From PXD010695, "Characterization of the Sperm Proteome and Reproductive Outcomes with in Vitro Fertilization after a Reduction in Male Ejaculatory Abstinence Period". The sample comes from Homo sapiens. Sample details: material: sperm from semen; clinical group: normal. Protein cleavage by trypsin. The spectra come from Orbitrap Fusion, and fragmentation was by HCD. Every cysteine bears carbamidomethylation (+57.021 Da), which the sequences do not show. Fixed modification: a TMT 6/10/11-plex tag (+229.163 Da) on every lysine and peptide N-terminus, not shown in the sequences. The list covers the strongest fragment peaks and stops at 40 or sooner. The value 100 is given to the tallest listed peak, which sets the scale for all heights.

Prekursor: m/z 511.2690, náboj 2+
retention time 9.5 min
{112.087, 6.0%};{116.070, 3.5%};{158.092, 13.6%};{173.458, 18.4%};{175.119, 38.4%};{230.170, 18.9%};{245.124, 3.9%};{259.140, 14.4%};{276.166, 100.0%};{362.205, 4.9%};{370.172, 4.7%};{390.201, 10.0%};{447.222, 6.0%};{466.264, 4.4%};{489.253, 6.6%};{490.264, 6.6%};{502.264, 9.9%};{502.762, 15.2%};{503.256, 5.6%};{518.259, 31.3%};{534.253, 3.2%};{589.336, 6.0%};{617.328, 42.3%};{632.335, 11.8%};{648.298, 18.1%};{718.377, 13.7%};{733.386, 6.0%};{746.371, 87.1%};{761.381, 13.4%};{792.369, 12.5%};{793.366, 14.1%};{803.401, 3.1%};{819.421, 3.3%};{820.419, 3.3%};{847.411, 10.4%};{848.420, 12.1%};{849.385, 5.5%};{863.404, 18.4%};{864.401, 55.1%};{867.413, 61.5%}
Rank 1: CGAVETR (firm, 99%)
Molecular formula: C38[13C]4H73N12[15N]O14S | Precursor error: +0.9 ppm | Cleavages seen: 6 of 6 | Protein: Interferon-inducible GTPase 5 (IRGC, Q6NXR0) | Species: Homo sapiens | Measured neutral mass: 1020.523 Da | Order taken from the database: none
Ion assignments: 112.087 immonium R-NH3; 158.092 y1-NH3; 175.119 y1; 230.170 whole tag; 259.140 y2-NH3; 276.166 y2; 362.205 a1; 390.201 b1; 447.222 b2; 490.264 a3; 502.264 precursor-H2O++; 518.259 b3; 589.336 a4; 617.328 b4; 632.335 y6; 718.377 a5; 746.371 b5; 819.421 a6; 820.419 a6 13C; 847.411 b6